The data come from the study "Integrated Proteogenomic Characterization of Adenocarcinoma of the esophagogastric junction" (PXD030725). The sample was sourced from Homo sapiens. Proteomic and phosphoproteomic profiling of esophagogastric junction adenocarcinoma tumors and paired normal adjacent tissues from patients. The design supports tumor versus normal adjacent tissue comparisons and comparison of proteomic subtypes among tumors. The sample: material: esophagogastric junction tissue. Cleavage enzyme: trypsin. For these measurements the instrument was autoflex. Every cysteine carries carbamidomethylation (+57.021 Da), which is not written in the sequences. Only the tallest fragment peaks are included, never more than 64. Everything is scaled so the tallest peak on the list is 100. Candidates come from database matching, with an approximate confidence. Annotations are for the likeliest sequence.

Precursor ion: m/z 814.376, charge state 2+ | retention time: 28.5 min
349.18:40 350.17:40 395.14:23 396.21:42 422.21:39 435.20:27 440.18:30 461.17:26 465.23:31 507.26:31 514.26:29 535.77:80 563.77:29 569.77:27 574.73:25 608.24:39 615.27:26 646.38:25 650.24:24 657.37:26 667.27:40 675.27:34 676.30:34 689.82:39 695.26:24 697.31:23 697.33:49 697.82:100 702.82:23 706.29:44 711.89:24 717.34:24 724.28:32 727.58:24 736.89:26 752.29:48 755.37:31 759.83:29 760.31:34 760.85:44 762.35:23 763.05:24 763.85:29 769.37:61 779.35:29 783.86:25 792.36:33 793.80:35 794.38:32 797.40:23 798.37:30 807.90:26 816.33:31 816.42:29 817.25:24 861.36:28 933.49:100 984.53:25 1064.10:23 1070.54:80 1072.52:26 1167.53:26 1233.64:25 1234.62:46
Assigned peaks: 646.38 = y6+, 933.49 = y9+ +GET, 1070.54 = y10+ +H, 535.77 = y10++, 697.33 = y12++ +CY, 395.14 = b3+ +AYC, 695.26 = b5+ +YH, 752.29 = b6+ +G, 724.28 = a6+
Proposed peptide: AYCYHGETLLASDK
Estimated confidence: 0.80
Other possibilities: none in contention